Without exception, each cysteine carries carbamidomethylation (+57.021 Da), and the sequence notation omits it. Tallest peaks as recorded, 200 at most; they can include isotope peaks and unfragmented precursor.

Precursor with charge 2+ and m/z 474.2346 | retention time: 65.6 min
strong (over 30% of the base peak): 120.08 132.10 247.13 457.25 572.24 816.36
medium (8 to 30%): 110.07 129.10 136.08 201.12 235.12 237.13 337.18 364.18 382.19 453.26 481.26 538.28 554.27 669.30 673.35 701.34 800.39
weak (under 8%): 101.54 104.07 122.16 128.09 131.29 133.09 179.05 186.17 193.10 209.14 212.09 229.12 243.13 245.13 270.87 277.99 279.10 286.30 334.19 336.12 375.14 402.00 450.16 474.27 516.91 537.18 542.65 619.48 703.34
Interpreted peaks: 110.07 [imm(H)], 120.08 [imm(F)], 132.10 [y1], 136.08 [imm(Y)], 209.14 [internal-HV-CO], 229.12 [y2-H2O], 235.12 [internal-PH], 237.13 [internal-HV], 245.13 [b2], 247.13 [y2], 279.10 [internal-YD], 334.19 [internal-PHV], 336.12 [internal-GYD], 364.18 [b3-H2O], 382.19 [b3], 453.26 [a4], 481.26 [b4], 538.28 [b5], 554.27 [internal-PHVGY], 669.30 [internal-PHVGYD], 673.35 [a6], 701.34 [b6], 703.34 [y6], 800.39 [y7], 816.36 [b7]
Rank 1: FPHVGYDL
P(correct): 0.99
Next best: none
Calculated monoisotopic mass: 946.4549 Da; Intensity explained: 68%; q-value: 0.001; Protein: Ribosome biogenesis protein BOP1 (BOP1, Q14137); Position in protein: 147-154; Protein's organism: Homo sapiens; Measured neutral mass: 946.455 Da

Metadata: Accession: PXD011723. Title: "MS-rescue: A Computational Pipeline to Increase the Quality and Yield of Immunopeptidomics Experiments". This one is from Homo sapiens. Was there a digestion step? No, the peptides were measured without protease treatment. The instrument in this experiment was Orbitrap Fusion Lumos.